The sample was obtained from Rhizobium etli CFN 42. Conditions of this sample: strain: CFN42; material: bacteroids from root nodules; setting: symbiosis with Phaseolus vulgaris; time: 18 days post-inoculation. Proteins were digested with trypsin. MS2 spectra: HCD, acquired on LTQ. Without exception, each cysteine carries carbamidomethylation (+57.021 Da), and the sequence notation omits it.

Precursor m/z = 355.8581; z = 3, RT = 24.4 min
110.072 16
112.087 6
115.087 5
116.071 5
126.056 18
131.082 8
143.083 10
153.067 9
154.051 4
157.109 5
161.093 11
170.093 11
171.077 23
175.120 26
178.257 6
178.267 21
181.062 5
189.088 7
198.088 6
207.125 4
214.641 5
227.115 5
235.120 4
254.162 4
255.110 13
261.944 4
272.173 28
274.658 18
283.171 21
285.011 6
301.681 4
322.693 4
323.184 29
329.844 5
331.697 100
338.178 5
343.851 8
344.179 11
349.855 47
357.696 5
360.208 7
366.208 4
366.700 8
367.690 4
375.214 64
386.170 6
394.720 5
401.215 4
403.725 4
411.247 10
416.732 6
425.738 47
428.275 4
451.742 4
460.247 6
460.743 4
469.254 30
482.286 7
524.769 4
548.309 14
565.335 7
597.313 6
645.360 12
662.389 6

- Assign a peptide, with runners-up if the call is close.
  QSTSPHRPR, probability 99%

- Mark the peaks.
  175.120 -> y1; 272.173 -> y2; 428.275 -> y3; 214.641 -> y3²⁺; 565.335 -> y4; 283.171 -> y4²⁺; 662.389 -> y5; 331.697 -> y5²⁺; 375.214 -> y6²⁺; 425.738 -> y7²⁺; 469.254 -> y8²⁺; 157.109 -> y1-H2O; 254.162 -> y2-H2O; 411.247 -> y3-NH3; 548.309 -> y4-NH3; 274.658 -> y4-NH3²⁺; 645.360 -> y5-NH3; 323.184 -> y5-NH3²⁺; 366.208 -> y6-H2O²⁺; 366.700 -> y6-NH3²⁺; 416.732 -> y7-H2O²⁺; 460.247 -> y8-H2O²⁺; 460.743 -> y8-NH3²⁺; 198.088 -> b2-H2O; 386.170 -> b4-H2O; 349.855 -> precursor-H2O³⁺; 161.093 -> ST-CO internal; 171.077 -> ST-H2O internal; 189.088 -> ST internal; 207.125 -> PH-CO internal; 235.120 -> PH internal; 110.072 -> H immonium; 112.087 -> R-NH3 immonium

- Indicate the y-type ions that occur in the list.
  y1, y2, y3, y4, y5, y6, y7 and y8.

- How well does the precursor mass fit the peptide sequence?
  Compared with the calculated m/z (355.8565), the error amounts to +4.6 ppm.